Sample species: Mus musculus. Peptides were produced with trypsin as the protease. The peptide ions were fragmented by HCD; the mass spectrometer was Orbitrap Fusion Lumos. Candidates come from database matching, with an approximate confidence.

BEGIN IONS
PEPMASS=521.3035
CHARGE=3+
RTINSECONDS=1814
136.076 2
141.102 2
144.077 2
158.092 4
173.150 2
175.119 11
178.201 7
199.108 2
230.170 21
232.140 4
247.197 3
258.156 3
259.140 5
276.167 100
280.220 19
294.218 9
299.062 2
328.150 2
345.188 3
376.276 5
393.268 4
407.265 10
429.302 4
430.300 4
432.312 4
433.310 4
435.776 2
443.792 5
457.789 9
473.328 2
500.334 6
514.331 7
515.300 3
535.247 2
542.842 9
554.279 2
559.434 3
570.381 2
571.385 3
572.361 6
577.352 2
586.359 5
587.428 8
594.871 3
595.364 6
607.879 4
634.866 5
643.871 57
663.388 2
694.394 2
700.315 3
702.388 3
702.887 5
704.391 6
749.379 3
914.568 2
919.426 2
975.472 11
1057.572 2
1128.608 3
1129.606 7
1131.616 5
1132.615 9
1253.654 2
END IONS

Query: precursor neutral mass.
First m/z − 1.00728, then × 3: 1560.889 Da.

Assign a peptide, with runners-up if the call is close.
[TMT6plex]-K[TMT6plex]PETLGSN[Deamidated]TR
ID confidence: very strong

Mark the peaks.
158.092 [y1-NH3] | 175.119 [y1] | 230.170 [whole tag] | 258.156 [y2-H2O] | 259.140 [y2-NH3] | 276.167 [y2] | 294.218 [b1++] | 328.150 [internal PET] | 407.265 [b3++] | 457.789 [b4++] | 514.331 [b5++] | 515.300 [precursor-H2O+++] | 535.247 [y5] | 542.842 [b6++] | 559.434 [a1] | 577.352 [b7-H2O++] | 586.359 [b7++] | 587.428 [b1] | 634.866 [b8-H2O++] | 643.871 [b8++] | 694.394 [b9++] | 749.379 [y7] | 914.568 [b4] | 975.472 [y9]

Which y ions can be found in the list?
y1, y2, y5, y7 and y9.

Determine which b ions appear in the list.
b1, b3, b4, b5, b6, b7, b8 and b9.